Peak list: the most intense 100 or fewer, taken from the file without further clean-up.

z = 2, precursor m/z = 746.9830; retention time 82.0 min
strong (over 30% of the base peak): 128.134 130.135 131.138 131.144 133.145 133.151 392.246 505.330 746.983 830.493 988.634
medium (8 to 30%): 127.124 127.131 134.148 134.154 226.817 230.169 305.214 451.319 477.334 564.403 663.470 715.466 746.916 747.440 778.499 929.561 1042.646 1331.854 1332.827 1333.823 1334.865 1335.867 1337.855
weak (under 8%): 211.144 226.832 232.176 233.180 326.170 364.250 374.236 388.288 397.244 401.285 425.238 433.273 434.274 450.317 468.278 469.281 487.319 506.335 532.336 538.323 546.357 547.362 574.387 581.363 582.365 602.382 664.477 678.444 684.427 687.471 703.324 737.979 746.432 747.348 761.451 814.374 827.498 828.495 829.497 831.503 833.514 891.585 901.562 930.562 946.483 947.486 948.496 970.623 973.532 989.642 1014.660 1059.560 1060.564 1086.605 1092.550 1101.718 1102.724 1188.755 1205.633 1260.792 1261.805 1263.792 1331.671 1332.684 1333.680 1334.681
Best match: [+304.2071]-SLPIDVLK[+304.2071] (confidence 0.99)
Molecular formula: C57[13C]14H123N11[15N]4O18; Theoretical neutral mass: 1491.9522 Da; Mass error: -0.5 ppm; Bond coverage: 7 of 7; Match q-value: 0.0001
Peaks accounted for: 127.124 (tag reporter), 127.131 (tag reporter), 128.134 (tag reporter), 130.135 (tag reporter), 131.138 (tag reporter), 131.144 (tag reporter), 133.145 (tag reporter), 133.151 (tag reporter), 134.148 (tag reporter), 134.154 (tag reporter), 211.144 (int. LP), 305.214 (whole tag), 326.170 (int. PID), 364.250 (a1), 392.246 (b1), 425.238 (int. PIDV), 451.319 (y1), 477.334 (a2), 487.319 (b2-H2O), 505.330 (b2), 506.335 (b2 isotope), 538.323 (int. PIDVL), 564.403 (y2), 574.387 (a3), 602.382 (b3), 663.470 (y3), 664.477 (y3 isotope), 687.471 (a4), 715.466 (b4), 737.979 (precursor-H2O^2+), 746.983 (precursor^2+), 778.499 (y4), 830.493 (b5), 831.503 (b5 isotope), 891.585 (y5), 901.562 (a6), 929.561 (b6), 930.562 (b6 isotope), 970.623 (y6-H2O), 988.634 (y6), 989.642 (y6 isotope), 1042.646 (b7), 1101.718 (y7), 1102.724 (y7 isotope)
Probably mixed in: [+304.2071]-NITQPDLWAGYNLK[+304.2071] (3+, m/z 747.75): 532.336 (b2), 678.444 (y3), 761.451 (b4), 973.532 (b6), 1086.605 (b7)

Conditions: Digested with trypsin. MS/MS acquired on Orbitrap Fusion Lumos.